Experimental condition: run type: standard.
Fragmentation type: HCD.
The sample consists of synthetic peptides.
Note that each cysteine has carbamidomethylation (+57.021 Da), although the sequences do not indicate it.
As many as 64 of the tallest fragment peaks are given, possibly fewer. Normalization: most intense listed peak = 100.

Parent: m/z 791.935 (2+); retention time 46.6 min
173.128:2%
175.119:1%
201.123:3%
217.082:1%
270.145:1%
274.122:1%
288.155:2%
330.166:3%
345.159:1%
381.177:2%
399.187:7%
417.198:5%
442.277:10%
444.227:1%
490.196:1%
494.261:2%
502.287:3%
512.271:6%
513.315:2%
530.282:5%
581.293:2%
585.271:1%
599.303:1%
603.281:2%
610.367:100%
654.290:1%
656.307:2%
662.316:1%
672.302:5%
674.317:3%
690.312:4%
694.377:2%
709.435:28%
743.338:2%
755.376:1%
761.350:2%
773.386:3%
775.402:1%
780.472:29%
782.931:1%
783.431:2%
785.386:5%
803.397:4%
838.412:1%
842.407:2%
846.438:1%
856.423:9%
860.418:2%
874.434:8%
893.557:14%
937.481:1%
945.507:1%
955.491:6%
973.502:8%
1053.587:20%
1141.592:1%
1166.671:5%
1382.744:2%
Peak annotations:
y1 +R	175.119
y4 +PGI	442.277
y5 +A	513.315
y6 +P	610.367
y7 +V	709.435
y8 +A	780.472
y9 +L	893.557
y10 +C	1053.587
y11 +L	1166.671
y13 +SE	1382.744
b2 +SL	201.123
b3 +S	288.155
b4 +E	417.198
b5 +L	530.282
b6 +C	690.312
b7 +L	803.397
b8 +A	874.434
b9 +V	973.502
b11 +PA	1141.592
b3-18	270.145
b4-18	399.187
b5-18	512.271
b6-18	672.302
b7-18	785.386
b8-18	856.423
b9-18	955.491
a2	173.128
a5	502.287
a6	662.316
a7	775.402
a8	846.438
a9	945.507
precursor-18(2+)	782.931
internal SE	217.082
internal LC	274.122
internal LSE	330.166
internal CLA	345.159
internal CLAV	444.227
internal SELC	490.196
precursor-18(2+) isotope	783.431
Peptide call: SLSELCLAVPAPGIR
How sure: 0.99
Modified residues: only the fixed ones; Elemental formula: C69H119N19O21S; Calculated monoisotopic mass: 1581.8549 Da